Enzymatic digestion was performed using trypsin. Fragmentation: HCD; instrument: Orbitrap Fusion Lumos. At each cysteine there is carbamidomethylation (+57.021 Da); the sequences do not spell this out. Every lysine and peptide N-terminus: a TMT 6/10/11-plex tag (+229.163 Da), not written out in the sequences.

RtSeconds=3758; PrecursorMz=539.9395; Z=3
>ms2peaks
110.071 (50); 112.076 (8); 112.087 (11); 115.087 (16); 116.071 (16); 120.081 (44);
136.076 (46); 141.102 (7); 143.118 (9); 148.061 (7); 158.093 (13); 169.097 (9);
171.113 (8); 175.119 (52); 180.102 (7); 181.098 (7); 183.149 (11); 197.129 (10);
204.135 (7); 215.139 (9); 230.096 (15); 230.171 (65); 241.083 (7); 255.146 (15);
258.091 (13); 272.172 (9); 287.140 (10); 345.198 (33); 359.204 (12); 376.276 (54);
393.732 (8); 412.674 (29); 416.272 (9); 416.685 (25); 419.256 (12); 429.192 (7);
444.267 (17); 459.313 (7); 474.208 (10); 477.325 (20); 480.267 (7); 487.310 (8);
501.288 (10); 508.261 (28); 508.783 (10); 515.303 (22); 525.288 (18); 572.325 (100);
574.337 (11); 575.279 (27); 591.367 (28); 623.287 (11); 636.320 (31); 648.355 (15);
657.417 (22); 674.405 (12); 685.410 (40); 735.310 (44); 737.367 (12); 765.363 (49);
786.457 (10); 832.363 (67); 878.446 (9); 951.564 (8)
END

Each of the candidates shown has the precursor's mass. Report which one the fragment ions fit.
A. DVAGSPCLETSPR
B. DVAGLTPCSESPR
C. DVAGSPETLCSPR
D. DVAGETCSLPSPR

(B)
Matching the b and y ions to the spectrum gives 8 for A, 13 for B, 8 for C and 8 for D.

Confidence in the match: almost certain, 99%
Marked peaks:
- 572.325: b4
- 832.363: y7
- 230.171: intact tag
- 175.119: y1
- 735.310: y6
- 685.410: b5
- 345.198: b1
- 575.279: y5
- 416.685: y7^2
- 657.417: a5
- 515.303: b3
- 444.267: b2
- 255.146: y2-17
- 158.093: y1-17
- 359.204: y3
- 112.087: immonium R-17
- 786.457: b6
- 272.172: y2
- 416.272: a2
- 487.310: a3